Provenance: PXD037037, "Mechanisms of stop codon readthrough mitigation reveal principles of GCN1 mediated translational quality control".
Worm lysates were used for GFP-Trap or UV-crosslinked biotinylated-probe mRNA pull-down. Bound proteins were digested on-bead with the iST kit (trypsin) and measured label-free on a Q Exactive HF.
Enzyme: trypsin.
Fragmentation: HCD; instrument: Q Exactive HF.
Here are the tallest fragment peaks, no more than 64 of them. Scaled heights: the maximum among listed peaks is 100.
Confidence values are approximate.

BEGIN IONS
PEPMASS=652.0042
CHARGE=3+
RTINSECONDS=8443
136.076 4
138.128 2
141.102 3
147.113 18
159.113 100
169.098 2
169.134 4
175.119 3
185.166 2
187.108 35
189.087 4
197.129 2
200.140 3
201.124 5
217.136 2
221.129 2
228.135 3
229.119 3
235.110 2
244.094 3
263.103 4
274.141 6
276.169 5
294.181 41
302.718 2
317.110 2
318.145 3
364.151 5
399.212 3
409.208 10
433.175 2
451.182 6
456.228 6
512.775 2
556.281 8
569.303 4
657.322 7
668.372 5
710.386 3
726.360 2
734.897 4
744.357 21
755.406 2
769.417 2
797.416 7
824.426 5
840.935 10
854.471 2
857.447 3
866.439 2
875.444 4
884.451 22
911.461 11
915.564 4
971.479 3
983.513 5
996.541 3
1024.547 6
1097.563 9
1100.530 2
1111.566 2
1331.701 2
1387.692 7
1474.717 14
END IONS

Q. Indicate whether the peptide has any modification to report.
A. Negative.

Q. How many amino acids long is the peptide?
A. 17 residues in total.

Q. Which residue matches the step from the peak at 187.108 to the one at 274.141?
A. The separation is 87.033, consistent with serine (S) at residue mass 87.032.

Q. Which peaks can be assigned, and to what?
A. 147.113 is y1, 159.113 is a2, 169.098 is b2-18, 187.108 is b2, 189.087 is int ST, 200.140 is int NI-28, 201.124 is int IS, 228.135 is int NI, 229.119 is int VE, 235.110 is int FD-28, 244.094 is int EN, 263.103 is int FD, 274.141 is b3, 276.169 is y2-18, 294.181 is y2, 364.151 is int TFD, 409.208 is y3, 451.182 is int STFD, 556.281 is y4, 657.322 is y5, 710.386 is int PDRIVE, 734.897 is y12^2, 744.357 is y6, 755.406 is b7, 840.935 is y14^2, 854.471 is b8, 857.447 is y7, 875.444 is y15-18^2, 884.451 is y15^2, 971.479 is y8, 983.513 is b9, 1097.563 is b10, 1100.530 is y9

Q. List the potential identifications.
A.
1) SVSPDRIVENISTFDFK (very strong, 99%)

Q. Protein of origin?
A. NADP-dependent oxidoreductase domain-containing protein (exc-15, Q22352, Caenorhabditis elegans), residues 269 to 285.